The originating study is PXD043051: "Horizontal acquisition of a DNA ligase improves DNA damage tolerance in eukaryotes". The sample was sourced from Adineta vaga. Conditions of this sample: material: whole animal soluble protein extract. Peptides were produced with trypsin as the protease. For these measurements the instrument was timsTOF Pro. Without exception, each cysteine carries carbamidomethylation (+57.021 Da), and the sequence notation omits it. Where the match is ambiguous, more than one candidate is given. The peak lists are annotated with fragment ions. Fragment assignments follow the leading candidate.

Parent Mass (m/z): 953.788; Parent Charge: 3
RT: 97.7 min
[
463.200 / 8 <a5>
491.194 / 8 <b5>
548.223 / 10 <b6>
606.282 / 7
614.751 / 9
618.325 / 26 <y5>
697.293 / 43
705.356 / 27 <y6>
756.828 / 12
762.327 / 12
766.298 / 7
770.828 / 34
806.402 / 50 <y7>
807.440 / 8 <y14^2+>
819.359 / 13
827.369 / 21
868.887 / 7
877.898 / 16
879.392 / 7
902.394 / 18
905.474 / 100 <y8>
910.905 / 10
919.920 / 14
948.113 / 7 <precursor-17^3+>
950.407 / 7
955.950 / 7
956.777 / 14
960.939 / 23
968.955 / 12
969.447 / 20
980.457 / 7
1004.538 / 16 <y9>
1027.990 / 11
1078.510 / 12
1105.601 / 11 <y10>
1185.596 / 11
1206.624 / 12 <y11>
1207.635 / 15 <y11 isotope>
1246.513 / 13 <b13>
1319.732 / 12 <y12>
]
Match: SM[Oxidation]ANAGPNTNGSQFFITTVVTSWLDGK 90%
Mods: oxidation on M2 | Theoretical neutral mass: 2858.3545 Da | Matched intensity: 48% | Cleavages seen: 11 of 26